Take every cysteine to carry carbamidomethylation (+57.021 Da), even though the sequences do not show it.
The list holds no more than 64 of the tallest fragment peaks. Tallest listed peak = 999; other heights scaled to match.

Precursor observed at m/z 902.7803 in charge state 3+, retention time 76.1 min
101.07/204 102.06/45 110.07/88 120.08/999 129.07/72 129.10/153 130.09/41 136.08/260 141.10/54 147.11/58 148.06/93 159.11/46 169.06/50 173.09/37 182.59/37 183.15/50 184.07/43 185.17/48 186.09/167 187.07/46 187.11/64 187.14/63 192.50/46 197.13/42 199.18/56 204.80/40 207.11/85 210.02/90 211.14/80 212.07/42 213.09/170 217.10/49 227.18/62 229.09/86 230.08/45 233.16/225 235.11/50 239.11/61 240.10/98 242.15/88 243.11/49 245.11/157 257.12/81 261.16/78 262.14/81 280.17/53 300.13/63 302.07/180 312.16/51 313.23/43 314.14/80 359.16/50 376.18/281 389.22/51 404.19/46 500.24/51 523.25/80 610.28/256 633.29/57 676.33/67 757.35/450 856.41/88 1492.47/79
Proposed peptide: FIQQFNNQAFSVGQQLVFSFNDK
Confidence: highly likely
Elemental formula: C125H180N32O36 | Theoretical neutral mass: 2705.3238 Da | Mass error: -1.7 ppm | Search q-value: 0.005 | Protein's organism: Mus musculus
Fragment assignments:
101.07/204[imm. Q] 102.06/45[n/a] 110.07/88[n/a] 120.08/999[imm. F] 129.07/72[n/a] 129.10/153[y1-H2O] 130.09/41[y1-NH3] 136.08/260[n/a] 141.10/54[n/a] 147.11/58[y1] 148.06/93[n/a] 159.11/46[int. SV-CO] 169.06/50[n/a] 173.09/37[n/a] 182.59/37[n/a] 183.15/50[n/a] 184.07/43[n/a] 185.17/48[n/a] 186.09/167[int. GQ] 187.07/46[n/a] 187.11/64[int. SV] 187.14/63[n/a] 192.50/46[n/a] 197.13/42[n/a] 199.18/56[n/a] 204.80/40[n/a] 207.11/85[int. FS-CO] 210.02/90[n/a] 211.14/80[n/a] 212.07/42[n/a] 213.09/170[n/a] 217.10/49[int. FS-H2O] 227.18/62[n/a] 229.09/86[int. NN] 230.08/45[int. ND] 233.16/225[a2] 235.11/50[int. FS] 239.11/61[n/a] 240.10/98[n/a] 242.15/88[int. IQ] 243.11/49[int. NQ] 245.11/157[y2-NH3] 257.12/81[int. QQ] 261.16/78[b2] 262.14/81[y2] 280.17/53[n/a] 300.13/63[n/a] 302.07/180[n/a] 312.16/51[n/a] 313.23/43[n/a] 314.14/80[int. NQA] 359.16/50[y3-NH3] 376.18/281[y3] 389.22/51[b3] 404.19/46[int. QQF] 500.24/51[b4-NH3] 523.25/80[y4] 610.28/256[y5] 633.29/57[n/a] 676.33/67[n/a] 757.35/450[y6] 856.41/88[y7] 1492.47/79[n/a]

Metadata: Species of origin: Mus musculus. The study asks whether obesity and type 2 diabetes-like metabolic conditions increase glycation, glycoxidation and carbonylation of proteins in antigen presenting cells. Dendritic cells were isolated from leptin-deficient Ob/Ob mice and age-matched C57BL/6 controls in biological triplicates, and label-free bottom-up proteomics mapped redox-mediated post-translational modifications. Proteolysis: trypsin. Data were collected on Q Exactive HF.